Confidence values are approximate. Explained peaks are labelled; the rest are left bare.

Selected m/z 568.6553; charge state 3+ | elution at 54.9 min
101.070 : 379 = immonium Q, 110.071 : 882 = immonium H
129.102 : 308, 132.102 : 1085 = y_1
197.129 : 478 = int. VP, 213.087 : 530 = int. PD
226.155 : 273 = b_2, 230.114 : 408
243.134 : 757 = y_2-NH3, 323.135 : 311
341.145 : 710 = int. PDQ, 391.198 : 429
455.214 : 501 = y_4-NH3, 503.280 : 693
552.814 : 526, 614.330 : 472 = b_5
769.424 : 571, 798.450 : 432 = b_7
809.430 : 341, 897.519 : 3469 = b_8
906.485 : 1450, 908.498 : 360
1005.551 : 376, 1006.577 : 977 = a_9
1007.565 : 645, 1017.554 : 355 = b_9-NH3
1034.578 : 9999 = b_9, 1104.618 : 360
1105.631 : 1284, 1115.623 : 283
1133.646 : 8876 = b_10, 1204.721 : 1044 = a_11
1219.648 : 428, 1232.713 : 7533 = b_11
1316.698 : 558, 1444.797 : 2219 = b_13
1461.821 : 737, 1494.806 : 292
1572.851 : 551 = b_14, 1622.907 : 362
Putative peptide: KPPQYIAVHVVPDQL (almost certain)
Elemental formula: C80H126N20O21
Calculated mass: 1702.9406 Da
Mass error: +2.0 ppm
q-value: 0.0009
Protein match: Macrophage migration inhibitory factor (MIF, P14174)
Residues: 33-47
Protein's organism: Homo sapiens
Observed mass: 1702.944 Da
Stretches of unproven order: K1-P2, P3-Y5, I6-A7, P12-D13

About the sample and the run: organism=Homo sapiens. Sample details: material: B lymphoblastoid cells (EBV-transformed), HLA-DQ8 immunopurified peptides; extract: anti-HLA-DQ immunoaffinity, acid elution. Protease: none. Instrument: Orbitrap Fusion.